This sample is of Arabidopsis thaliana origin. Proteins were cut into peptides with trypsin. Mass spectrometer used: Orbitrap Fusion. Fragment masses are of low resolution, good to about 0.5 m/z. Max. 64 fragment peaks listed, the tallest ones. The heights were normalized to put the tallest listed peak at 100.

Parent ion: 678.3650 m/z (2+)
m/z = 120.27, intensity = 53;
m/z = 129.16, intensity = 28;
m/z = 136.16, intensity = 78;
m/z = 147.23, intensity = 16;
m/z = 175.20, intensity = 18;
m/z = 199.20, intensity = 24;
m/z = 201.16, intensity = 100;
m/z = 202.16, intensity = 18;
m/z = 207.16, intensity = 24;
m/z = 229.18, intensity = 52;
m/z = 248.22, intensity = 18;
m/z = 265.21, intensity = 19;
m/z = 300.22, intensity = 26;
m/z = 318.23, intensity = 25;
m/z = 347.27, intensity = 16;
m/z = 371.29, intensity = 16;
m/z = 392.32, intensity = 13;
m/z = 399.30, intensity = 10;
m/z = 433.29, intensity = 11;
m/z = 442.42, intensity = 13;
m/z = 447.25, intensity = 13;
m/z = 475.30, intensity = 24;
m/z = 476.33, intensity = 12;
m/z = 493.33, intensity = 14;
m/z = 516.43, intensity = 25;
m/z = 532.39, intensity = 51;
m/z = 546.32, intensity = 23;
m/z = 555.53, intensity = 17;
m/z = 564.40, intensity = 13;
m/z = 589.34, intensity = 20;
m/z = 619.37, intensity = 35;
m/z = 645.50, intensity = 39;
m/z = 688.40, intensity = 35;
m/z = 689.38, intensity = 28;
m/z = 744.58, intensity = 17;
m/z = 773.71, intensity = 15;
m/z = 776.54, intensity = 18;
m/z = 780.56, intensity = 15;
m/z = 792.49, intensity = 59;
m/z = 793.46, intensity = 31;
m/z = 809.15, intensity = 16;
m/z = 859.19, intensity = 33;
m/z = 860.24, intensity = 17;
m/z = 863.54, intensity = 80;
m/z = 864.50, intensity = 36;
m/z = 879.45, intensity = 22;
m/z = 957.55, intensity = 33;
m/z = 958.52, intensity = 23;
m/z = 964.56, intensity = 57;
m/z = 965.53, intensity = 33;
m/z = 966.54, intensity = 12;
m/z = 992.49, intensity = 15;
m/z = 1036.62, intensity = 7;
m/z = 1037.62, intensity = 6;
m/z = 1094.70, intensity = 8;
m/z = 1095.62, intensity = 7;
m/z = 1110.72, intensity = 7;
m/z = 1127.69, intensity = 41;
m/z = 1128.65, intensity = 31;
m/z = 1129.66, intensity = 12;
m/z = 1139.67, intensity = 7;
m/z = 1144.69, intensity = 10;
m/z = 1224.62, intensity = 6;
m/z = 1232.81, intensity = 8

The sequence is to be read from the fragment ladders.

The precursor m/z of 678.3650 at charge 2+ translates to a neutral mass of 1354.715 Da.

With water plus a proton (19.018) as the starting point, the y ladder from the C-terminus reads:
y1 147.23: +128.21 = K/Q
y2 248.22: +100.99 = T
y3 347.27: +99.05 = V
y5 532.39: +185.12 = a mass that would fit A + N, or G + K/Q
y6 645.50: +113.11 = L/I
y7 792.49: +146.99 = F
y8 863.54: +71.05 = A
y9 964.56: +101.02 = T
y10 1127.69: +163.13 = Y
From the end of the y ladder to the whole peptide (MH+): 228.03 = a mass that would fit D + L/I, or E + V, or M + P, or N + N

b ladder, read from the N-terminal end, beginning with a proton (1.007):
b2 229.18: +228.17 = a mass that would fit D + L/I, or E + V, or M + P, or N + N
b3 392.32: +163.14 = Y
b4 493.33: +101.01 = T

Combined: (228.17 Da)YTAFL(185.12 Da)VT(K/Q). These steps give only the mass of each gap. Any L could be I.

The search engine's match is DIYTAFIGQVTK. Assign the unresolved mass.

228.17: DI, 228.111 by calculation
185.12: GQ, 185.080 by calculation
The peptide's calculated mass is 1354.713 Da.

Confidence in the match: very high
Assignments: 147.23: y1, 248.22: y2, 347.27: y3, 532.39: y5, 645.50: y6, 792.49: y7, 863.54: y8, 964.56: y9, 1127.69: y10, 229.18: b2, 392.32: b3, 493.33: b4, 129.16: y1-H2O, 1110.72: y10-NH3, 555.53: y10-H2O++, 546.32: b5-H2O, 992.49: b9-NH3, 201.16: a2, 475.30: y4 or b4-H2O, 564.40: b5 or y10++, 120.27: Imm-F, 136.16: Imm-Y, 793.46: y7 M+1, 864.50: y8 M+1, 965.53: y9 M+1, 1128.65: y10 M+1